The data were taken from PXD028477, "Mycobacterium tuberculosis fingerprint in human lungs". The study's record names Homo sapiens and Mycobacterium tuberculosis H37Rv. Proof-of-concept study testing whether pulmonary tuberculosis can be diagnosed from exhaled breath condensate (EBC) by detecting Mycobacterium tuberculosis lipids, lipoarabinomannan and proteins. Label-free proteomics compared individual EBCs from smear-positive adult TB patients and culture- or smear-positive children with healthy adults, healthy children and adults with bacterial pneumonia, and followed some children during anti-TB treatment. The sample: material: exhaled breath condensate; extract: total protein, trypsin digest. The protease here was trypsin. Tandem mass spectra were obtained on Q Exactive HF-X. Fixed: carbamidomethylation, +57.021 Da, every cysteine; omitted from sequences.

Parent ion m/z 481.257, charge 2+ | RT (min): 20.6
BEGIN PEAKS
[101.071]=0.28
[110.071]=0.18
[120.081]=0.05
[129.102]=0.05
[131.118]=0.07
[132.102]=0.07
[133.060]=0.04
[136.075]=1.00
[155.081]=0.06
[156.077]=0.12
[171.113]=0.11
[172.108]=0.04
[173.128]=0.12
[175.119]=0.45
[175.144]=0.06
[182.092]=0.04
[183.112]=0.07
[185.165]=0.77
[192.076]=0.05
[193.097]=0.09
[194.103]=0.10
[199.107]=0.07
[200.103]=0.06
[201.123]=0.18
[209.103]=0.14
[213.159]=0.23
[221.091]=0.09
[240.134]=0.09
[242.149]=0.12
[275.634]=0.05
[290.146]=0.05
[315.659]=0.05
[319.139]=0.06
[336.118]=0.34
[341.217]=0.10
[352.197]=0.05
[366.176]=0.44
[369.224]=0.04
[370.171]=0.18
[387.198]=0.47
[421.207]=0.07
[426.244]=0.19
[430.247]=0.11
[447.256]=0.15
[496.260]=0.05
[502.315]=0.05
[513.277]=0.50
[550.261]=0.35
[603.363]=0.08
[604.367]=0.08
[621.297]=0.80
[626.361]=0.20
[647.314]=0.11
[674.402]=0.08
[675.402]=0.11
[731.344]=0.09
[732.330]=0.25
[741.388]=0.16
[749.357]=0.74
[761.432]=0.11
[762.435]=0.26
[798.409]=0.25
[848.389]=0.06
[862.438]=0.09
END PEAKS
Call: VLQAYPDR - 0.99
Intensity explained: 57% | Bonds covered: 7 of 7 | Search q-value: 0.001 | Source protein: Large ribosomal subunit protein uL24 (rplX, P9WHB7) | Residues: 23-30 | Measured neutral mass: 960.499 Da
What each peak is: 101.071 (imm(Q)) | 136.075 (imm(Y)) | 172.108 (int QA-CO) | 175.119 (y1) | 185.165 (a2) | 200.103 (int QA) | 213.159 (b2) | 242.149 (int LQ) | 275.634 (y4++) | 290.146 (y2) | 341.217 (b3) | 366.176 (y6-H2O++) | 370.171 (y3-NH3) | 387.198 (y3) | 550.261 (y4) | 621.297 (y5) | 731.344 (y6-H2O) | 732.330 (y6-NH3) | 749.357 (y6) | 862.438 (y7)
Likely co-fragmented peptide: YGDISGPPR, charge 2, m/z 481.24; its peaks: 221.091 (b2) | 336.118 (b3) | 369.224 (y3) | 426.244 (y4) | 513.277 (y5) | 626.361 (y6) | 741.388 (y7) | 798.409 (y8)